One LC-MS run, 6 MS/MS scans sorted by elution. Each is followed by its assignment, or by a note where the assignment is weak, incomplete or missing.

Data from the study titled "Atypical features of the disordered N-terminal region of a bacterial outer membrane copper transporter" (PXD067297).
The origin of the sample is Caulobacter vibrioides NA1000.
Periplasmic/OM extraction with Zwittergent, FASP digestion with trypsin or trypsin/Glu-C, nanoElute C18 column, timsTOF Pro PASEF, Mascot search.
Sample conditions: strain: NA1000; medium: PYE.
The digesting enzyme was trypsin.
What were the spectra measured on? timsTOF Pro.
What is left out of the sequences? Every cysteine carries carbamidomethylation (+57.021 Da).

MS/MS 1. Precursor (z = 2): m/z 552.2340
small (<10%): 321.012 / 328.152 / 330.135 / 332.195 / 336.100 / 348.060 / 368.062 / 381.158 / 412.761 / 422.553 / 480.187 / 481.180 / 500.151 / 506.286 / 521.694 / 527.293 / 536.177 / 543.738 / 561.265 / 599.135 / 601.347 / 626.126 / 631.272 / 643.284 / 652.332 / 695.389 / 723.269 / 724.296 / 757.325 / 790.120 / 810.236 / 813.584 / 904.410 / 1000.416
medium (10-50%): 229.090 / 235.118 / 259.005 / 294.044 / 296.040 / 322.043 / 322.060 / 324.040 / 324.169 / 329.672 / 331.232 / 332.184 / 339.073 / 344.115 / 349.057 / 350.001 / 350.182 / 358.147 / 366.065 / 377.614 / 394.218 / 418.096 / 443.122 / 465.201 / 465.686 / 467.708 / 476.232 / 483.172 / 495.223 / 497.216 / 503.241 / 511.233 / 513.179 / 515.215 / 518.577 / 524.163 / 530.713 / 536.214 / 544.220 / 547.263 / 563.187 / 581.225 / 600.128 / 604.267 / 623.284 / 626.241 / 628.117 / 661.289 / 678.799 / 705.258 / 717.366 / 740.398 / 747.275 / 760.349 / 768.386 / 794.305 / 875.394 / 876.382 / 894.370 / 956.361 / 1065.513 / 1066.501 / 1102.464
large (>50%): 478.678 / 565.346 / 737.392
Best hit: NNDVGENGRE (confidence 0.60)
Matched peaks:
604.267,y5
661.289,y6
760.349,y7
875.394,y8
495.223,y9++
229.090,b2
344.115,b3
643.284,y6-H2O

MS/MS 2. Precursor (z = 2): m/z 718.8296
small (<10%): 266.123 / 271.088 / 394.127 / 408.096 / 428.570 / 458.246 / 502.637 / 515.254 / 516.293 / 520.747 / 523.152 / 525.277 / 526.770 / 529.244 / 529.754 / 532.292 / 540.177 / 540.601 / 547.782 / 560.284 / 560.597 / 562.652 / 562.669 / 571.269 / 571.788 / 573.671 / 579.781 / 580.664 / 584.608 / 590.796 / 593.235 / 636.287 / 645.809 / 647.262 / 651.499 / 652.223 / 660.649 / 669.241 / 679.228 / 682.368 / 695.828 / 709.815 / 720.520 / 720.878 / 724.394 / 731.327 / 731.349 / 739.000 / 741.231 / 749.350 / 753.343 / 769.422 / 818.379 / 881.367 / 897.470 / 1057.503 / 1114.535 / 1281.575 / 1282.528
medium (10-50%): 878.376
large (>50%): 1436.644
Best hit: RHQHPLQCTME (confidence 0.75)
Matched peaks:
540.177,y4
878.376,y7
769.422,b6
897.470,b7
1057.503,b8
579.781,b9++
520.747,b8-NH3++
571.269,b9-NH3++
636.287,b10-H2O++
709.815,precursor-H2O++
1436.644,precursor

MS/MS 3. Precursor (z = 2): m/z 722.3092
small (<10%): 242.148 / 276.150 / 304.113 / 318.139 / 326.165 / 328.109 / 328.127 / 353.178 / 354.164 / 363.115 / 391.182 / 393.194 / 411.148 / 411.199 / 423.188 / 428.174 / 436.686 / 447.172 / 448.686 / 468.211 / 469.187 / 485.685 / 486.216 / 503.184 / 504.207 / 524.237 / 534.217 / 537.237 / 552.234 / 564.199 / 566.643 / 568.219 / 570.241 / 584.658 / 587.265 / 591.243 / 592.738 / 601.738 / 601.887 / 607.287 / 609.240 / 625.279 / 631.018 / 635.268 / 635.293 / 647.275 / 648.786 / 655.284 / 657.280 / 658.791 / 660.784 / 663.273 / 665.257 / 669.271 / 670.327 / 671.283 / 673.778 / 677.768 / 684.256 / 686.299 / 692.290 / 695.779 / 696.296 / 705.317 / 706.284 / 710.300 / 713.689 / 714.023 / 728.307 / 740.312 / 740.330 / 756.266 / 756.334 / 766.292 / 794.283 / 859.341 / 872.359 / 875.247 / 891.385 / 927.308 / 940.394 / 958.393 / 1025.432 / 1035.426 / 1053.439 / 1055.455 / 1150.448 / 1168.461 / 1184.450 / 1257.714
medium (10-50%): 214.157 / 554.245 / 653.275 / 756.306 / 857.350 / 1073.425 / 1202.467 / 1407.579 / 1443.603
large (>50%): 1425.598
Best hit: QIEDTTSDYDKE (confidence 0.99)
Matched peaks:
276.150,y2
391.182,y3
554.245,y4
669.271,y5
756.306,y6
857.350,y7
958.393,y8
1073.425,y9
1202.467,y10
601.738,y10++
242.148,b2
486.216,b4
587.265,b5
1053.439,b9
1168.461,b10
648.786,b11++
940.394,y8-H2O
1184.450,y10-H2O
592.738,y10-H2O++
353.178,b3-H2O
354.164,b3-NH3
468.211,b4-H2O
469.187,b4-NH3
570.241,b5-NH3
671.283,b6-NH3
872.359,b8-H2O
1035.426,b9-H2O
1150.448,b10-H2O
214.157,a2
1443.603,precursor
304.113,int TSD
447.172,int EDTT

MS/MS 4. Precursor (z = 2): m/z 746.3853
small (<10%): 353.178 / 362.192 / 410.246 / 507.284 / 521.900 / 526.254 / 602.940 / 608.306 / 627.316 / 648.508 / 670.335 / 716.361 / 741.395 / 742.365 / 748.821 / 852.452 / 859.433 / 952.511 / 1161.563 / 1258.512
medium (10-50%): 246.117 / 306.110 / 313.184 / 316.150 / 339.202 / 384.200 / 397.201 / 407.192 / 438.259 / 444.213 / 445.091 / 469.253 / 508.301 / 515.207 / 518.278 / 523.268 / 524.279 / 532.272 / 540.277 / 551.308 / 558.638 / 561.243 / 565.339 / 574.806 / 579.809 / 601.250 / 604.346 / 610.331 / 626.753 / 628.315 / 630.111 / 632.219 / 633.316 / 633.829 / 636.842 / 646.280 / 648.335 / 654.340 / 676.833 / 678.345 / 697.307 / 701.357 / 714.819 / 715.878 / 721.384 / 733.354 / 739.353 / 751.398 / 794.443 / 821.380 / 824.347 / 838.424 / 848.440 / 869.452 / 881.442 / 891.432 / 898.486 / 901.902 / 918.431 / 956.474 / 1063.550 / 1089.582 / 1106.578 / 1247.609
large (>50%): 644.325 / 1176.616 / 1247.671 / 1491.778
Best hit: AISKDEPPPQIAPE (confidence 0.75)
Matched peaks:
316.150,y3
654.340,y6
751.398,y7
848.440,y8
644.325,b6
838.424,b8
1063.550,b10
532.272,b10++
1176.616,b11
1247.671,b12
540.277,y5-NH3
362.192,b7-H2O++
523.268,b10-H2O++
579.809,b11-H2O++
313.184,int QIA
339.202,int PQI
604.346,int PPPQIA

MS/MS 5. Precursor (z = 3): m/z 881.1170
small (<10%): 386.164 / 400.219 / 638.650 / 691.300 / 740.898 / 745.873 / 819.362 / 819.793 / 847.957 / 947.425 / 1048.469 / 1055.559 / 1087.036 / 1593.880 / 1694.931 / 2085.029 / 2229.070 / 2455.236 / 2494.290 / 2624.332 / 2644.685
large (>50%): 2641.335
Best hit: unidentified

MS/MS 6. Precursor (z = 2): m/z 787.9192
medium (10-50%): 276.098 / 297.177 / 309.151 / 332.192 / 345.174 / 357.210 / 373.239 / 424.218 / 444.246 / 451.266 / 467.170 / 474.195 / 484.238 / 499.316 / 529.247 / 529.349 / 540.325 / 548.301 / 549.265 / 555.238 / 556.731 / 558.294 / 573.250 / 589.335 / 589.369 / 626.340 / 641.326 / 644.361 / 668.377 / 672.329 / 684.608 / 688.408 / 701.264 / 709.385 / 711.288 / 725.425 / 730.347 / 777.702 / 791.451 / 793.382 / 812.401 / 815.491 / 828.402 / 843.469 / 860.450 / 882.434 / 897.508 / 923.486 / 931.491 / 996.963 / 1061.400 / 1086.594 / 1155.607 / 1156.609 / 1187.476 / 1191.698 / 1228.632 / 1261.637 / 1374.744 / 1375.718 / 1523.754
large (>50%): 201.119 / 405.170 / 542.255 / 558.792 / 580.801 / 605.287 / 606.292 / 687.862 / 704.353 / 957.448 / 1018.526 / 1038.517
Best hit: TVLSGVSAGVVSLDDR (confidence 0.99)
Matched peaks:
405.170,y3
605.287,y5
704.353,y6
860.450,y8
931.491,y9
1018.526,y10
1261.637,y13
1374.744,y14
687.862,y14++
644.361,b7
1156.609,y12-H2O
626.340,b7-H2O
357.210,int VLSG